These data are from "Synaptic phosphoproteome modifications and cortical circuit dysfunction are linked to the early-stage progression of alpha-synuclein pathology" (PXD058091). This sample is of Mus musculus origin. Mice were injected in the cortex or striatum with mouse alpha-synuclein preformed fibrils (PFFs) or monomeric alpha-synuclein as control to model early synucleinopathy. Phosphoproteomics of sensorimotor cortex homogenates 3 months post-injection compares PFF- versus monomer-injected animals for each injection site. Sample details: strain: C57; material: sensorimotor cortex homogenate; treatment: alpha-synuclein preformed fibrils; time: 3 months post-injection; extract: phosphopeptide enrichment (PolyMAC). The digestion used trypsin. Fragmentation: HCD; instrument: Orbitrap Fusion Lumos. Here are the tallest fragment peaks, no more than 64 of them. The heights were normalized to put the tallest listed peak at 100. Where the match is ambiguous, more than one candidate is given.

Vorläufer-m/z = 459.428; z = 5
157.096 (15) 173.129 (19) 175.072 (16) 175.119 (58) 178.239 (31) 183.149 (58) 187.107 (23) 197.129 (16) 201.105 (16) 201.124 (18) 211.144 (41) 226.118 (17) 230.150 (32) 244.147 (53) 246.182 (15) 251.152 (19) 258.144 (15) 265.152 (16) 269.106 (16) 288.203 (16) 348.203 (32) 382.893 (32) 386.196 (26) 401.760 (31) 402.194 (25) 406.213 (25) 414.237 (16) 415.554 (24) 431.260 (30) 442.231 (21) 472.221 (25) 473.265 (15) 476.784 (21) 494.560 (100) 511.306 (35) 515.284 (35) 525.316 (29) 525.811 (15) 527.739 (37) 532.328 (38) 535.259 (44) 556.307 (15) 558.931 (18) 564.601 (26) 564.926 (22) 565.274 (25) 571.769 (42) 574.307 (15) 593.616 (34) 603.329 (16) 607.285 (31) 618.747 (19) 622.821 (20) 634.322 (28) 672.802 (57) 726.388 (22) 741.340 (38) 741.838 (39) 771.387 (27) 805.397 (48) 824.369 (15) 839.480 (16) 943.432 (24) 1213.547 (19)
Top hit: TKN[Deamidated]GLSPLHMAAQGDHVEC[Carbamidomethyl]VK
Estimated confidence: 95%
Chemical formula: C96H157N29O32S2; Theoretical neutral mass: 2292.0991 Da; Bonds covered: 14 of 20; Protein match: Ankyrin-2 (Ank2, Q8C8R3); Location: 329-349; Species: Mus musculus; Measured neutral mass: 2292.104 Da
Peak annotations: 230.150 = b(2) | 246.182 = y(2) | 258.144 = b(5)++ | 348.203 = internal PLH | 386.196 = y(6)++ | 402.194 = b(4) | 406.213 = y(3) | 414.237 = internal KN[Deamidated]GL | 472.221 = y(8)++ | 494.560 = y(13)+++ | 515.284 = b(5) | 527.739 = y(9)-NH3++ | 535.259 = y(4) | 564.601 = y(15)+++ | 571.769 = y(10)++ | 593.616 = y(16)+++ | 607.285 = y(11)++ | 634.322 = y(5) | 672.802 = y(12)++ | 741.340 = y(13)++ | 741.838 = y(13)++ isotope | 771.387 = y(6) | 943.432 = y(8) | 1213.547 = y(11)